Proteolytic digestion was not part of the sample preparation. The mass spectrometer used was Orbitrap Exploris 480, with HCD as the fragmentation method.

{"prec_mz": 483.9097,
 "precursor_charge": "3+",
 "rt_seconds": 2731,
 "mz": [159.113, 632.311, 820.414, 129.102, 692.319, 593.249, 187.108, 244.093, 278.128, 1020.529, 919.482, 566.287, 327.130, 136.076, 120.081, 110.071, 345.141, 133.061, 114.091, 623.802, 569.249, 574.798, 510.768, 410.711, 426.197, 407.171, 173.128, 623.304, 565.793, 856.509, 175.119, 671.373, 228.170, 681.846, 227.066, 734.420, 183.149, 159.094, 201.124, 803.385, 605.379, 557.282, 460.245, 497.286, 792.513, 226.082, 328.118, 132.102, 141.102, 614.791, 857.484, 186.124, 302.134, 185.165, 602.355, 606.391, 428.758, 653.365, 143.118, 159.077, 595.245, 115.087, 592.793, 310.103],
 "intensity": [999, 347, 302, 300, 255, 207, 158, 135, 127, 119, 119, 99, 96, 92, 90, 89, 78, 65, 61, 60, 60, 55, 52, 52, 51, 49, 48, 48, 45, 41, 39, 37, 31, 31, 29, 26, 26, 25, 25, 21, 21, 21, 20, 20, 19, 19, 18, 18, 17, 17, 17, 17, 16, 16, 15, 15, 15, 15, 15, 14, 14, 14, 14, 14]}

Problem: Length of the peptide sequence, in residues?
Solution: Residue count: 12.

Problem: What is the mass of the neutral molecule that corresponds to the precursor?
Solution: (m/z − 1.00728) × 3 = 1448.707 Da.

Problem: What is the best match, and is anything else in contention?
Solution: SVDQTVKVWECR, probability 99%

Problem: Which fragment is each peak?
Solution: 159.094 = immonium W, 159.113 = a2, 173.128 = internal TV-CO, 175.119 = y1, 187.108 = b2, 201.124 = internal TV, 228.170 = internal VK, 244.093 = internal DQ, 278.128 = y2, 302.134 = b3, 327.130 = internal DQT-H2O, 345.141 = internal DQT, 407.171 = y3, 410.711 = y6++, 460.245 = y7++, 510.768 = y8++, 565.793 = y9-H2O++, 566.287 = y9-NH3++, 574.798 = y9++, 593.249 = y4, 623.304 = y10-H2O++, 623.802 = y10-NH3++, 632.311 = y10++, 681.846 = y11++, 692.319 = y5, 803.385 = y6-NH3, 820.414 = y6, 919.482 = y7, 1020.529 = y8

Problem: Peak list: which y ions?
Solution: y1, y2, y3, y4, y5, y6, y7, y8, y9, y10 and y11.